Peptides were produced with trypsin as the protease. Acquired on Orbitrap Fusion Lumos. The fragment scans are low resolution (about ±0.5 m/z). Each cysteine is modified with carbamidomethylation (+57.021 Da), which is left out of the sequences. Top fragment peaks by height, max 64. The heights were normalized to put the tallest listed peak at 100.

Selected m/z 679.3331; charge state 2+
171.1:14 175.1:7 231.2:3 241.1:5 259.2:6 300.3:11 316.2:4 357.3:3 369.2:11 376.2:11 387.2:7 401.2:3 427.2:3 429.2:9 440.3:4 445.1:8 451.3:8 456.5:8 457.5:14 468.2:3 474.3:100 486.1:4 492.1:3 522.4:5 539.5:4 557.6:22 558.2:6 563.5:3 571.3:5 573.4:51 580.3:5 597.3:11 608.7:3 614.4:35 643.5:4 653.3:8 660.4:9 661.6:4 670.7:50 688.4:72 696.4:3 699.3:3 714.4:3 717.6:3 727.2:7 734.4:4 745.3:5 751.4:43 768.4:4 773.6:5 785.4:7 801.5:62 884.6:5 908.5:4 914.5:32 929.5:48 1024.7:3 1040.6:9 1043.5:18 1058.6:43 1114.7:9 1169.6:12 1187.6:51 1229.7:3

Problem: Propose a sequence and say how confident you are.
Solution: AVEEQLDVPSDR [0.99]

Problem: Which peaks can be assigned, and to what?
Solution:
175.1 → y1
474.3 → y4
573.4 → y5
688.4 → y6
801.5 → y7
929.5 → y8
1058.6 → y9
1187.6 → y10
171.1 → b2
300.3 → b3
429.2 → b4
785.4 → b7
884.6 → b8
1169.6 → y10-18
653.3 → b6-17
768.4 → b7-17
1040.6 → y9-18 or a10
670.7 → precursor-18^2

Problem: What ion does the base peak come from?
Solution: m/z 474.3 is due to y4, that is, the last 4 residues (PSDR), charge 1+.

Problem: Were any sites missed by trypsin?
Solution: No site was missed.